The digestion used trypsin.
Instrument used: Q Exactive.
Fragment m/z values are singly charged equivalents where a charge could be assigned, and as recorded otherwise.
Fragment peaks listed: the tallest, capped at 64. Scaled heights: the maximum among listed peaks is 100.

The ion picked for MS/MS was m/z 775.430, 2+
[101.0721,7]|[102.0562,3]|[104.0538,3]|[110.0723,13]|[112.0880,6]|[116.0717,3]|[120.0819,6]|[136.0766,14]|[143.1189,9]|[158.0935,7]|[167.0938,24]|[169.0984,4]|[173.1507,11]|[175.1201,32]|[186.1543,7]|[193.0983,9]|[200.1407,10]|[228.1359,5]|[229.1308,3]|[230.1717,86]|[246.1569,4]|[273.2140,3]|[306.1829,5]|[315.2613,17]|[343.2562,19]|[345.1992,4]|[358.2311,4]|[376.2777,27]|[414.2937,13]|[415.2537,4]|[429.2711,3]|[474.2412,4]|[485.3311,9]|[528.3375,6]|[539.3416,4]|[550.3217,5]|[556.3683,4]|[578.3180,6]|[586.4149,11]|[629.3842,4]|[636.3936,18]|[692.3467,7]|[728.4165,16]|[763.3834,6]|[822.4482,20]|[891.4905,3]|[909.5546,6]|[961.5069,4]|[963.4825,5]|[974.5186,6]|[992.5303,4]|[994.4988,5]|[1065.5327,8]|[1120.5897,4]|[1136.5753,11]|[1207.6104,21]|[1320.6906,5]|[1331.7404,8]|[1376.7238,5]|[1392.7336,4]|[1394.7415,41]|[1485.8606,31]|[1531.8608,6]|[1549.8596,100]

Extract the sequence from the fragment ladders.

At charge 2+, a precursor m/z of 775.430 gives a neutral mass of 1548.845 Da.

The y ions, taken from the C-terminus, build up from water plus a proton (19.018):
y1 175.1201: +156.1023 = R
y2 246.1569: +71.0368 = A
y(n) 822.4482: +576.2913 = an unread stretch
y(n) 994.4988: +172.0506 = a gap that may be D + G (this step gives no order)
y(n) 1065.5327: +71.0339 = A
y(n) 1136.5753: +71.0426 = A
y(n) 1207.6104: +71.0351 = A
The gap from the last y ion to the whole peptide (MH+) is 342.24, which corresponds to L/I with the terminal +229.16

The b series is read from the N-terminus and starts from a proton (1.007):
b1 343.2562: +342.2489 = L/I with the terminal +229.16
b2 414.2937: +71.0375 = A
b3 485.3311: +71.0374 = A
b4 556.3683: +71.0372 = A
b6 728.4165: +172.0482 = a gap that may be D + G (this step gives no order)
b7 891.4905: +163.0740 = Y
b8 992.5303: +101.0398 = T
b9 1120.5897: +128.0594 = Q

From b 1120.5897, y 246.1569 and the neutral mass: 184.11 = a gap that may be A + L/I (this step gives no order)

Reading, N- to C-terminus: [+229.1629]-LAAA<gap 172.0482>YTQ<gap 184.11>AR (unresolved stretches are given as masses). Leu and Ile weigh the same, so both are written L.

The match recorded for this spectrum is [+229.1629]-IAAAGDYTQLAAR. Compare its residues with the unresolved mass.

The gap of 172.0482 is GD, calculated 172.048.
The gap of 184.11 is LA, calculated 184.121.
The peptide's calculated mass is 1548.846 Da.

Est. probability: 99%
Fragment ions: 101.0721 [imm(Q)]; 112.0880 [imm(R-NH3)]; 136.0766 [imm(Y)]; 158.0935 [y1-NH3]; 175.1201 [y1]; 229.1308 [y2-NH3]; 230.1717 [whole tag]; 246.1569 [y2]; 315.2613 [a1]; 343.2562 [b1]; 414.2937 [b2]; 485.3311 [b3]; 556.3683 [b4]; 728.4165 [b6]; 822.4482 [y7]; 891.4905 [b7]; 974.5186 [b8-H2O]; 992.5303 [b8]; 994.4988 [y9]; 1065.5327 [y10]; 1120.5897 [b9]; 1136.5753 [y11]; 1207.6104 [y12]; 1549.8596 [precursor]